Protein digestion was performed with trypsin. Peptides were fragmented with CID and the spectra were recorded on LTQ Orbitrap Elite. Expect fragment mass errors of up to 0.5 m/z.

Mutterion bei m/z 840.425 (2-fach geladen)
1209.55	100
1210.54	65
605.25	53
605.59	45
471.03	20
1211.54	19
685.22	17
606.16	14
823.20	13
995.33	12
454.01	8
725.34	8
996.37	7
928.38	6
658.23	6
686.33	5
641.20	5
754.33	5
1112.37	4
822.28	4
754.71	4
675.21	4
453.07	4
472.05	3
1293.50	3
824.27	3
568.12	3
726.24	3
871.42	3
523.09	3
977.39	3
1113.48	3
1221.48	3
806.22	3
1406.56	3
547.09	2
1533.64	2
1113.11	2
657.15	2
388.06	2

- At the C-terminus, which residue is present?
  Lysine, i.e. K.

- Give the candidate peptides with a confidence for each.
  GDLGQPPSGWPEALQK (prob. 0.99)

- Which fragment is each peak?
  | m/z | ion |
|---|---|
| 388.06 | y3 |
| 685.22 | y6 |
| 871.42 | y7 |
| 928.38 | y8 |
| 1112.37 | y10 |
| 1209.55 | y11 |
| 605.25 | y11 2+ |
| 754.33 | y14 2+ |
| 471.03 | b5 |
| 568.12 | b6 |
| 995.33 | b10 |
| 1221.48 | b12 |
| 1533.64 | b15 |
| 453.07 | b5-H2O |
| 454.01 | b5-NH3 |
| 977.39 | b10-H2O |
| 472.05 | b5 isotope |
| 686.33 | y6 isotope |
| 996.37 | b10 isotope |
| 1210.54 | y11 isotope |